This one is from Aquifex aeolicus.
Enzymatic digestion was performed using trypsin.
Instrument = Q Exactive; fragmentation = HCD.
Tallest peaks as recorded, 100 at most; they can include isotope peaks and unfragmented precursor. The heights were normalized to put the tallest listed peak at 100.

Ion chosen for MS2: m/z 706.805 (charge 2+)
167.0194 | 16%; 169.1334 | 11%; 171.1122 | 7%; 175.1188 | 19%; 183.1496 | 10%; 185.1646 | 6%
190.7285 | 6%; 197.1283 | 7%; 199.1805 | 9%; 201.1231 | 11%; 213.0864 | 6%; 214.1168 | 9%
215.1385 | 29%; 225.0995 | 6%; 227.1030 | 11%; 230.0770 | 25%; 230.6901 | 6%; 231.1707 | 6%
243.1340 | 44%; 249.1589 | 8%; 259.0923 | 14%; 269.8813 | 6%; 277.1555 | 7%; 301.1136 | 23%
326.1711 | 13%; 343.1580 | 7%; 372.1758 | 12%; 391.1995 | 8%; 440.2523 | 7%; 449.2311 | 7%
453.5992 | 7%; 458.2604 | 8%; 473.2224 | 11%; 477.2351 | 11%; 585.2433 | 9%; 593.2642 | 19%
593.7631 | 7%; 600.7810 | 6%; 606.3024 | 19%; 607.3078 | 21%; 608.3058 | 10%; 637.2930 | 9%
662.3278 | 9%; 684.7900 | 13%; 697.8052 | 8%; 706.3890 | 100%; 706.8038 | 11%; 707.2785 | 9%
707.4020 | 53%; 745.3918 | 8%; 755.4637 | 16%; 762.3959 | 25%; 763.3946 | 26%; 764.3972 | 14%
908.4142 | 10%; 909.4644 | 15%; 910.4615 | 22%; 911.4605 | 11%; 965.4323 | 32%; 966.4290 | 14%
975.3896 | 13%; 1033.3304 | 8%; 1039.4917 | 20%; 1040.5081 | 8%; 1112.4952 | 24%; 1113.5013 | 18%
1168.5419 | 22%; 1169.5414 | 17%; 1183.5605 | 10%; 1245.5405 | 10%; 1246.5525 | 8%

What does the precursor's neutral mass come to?
1411.595 Da, from (m/z − 1.00728) × 2.

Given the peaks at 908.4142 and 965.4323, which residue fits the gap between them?
A difference of 57.0181 is observed; it matches glycine (G), residue mass 57.0215.

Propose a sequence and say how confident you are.
NDAFGGDVFEEGR [0.99]

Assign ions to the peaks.
175.1188 (y1), 637.2930 (y5), 908.4142 (y8), 965.4323 (y9), 1112.4952 (y10), 230.0770 (b2), 301.1136 (b3), 697.8052 (precursor-18(2+)), 706.8038 (precursor(2+)), 966.4290 (y9+i), 1113.5013 (y10+i)

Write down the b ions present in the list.
b2 and b3.